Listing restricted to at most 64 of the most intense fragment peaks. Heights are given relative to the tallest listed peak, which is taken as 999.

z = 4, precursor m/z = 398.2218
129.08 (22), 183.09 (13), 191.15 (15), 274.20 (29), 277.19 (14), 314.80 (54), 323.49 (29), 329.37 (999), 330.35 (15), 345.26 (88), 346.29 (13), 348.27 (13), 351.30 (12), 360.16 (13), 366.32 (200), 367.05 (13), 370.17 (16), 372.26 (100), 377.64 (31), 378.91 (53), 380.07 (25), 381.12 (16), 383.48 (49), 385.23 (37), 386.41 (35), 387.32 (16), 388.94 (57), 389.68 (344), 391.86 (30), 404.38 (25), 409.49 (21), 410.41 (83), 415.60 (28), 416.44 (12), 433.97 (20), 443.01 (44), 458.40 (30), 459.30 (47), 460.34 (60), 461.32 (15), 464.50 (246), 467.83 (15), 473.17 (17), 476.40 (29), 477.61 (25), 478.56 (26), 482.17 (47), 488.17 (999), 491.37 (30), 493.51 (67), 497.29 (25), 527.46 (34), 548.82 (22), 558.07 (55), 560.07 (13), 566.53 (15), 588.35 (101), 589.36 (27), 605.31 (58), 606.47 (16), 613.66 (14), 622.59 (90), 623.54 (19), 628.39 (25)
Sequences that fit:
1. KAFEETKKPADAVR (prob. 99%)
Mods: none; Intensity explained: 65%; Backbone bonds with an ion: 10 of 13; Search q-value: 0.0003; Order not fixed by the main ion series: T6-K7, P9-A10, V13-R14
Fragment matches: {"274.20": "y2+", "329.37": "y9+++ or b3-H2O+", "345.26": "y3+", "366.32": "y10-H2O+++", "378.91": "y7++", "460.34": "y4+", "461.32": "y4+ isotope", "464.50": "y12+++", "476.40": "b4+", "488.17": "y13+++", "493.51": "y9++", "588.35": "b5-NH3+", "589.36": "b5-NH3+ isotope", "605.31": "b5+", "606.47": "b5+ isotope", "622.59": "y11++", "628.39": "y6+"}

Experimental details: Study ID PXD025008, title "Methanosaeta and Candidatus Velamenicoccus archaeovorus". Sample conditions: run type: fraction series; organism: Methanosaeta and Candidatus Velamenicoccus archaeovorus (enrichment culture); material: cells; medium: methanogenic medium with limonene as carbon source; fraction: gel slice 10. Peptides were produced with trypsin as the protease. The fragmentation method was CID, and the measurements were made on LTQ Orbitrap Velos. Fragments were measured at unit resolution, so match them within 0.5 m/z.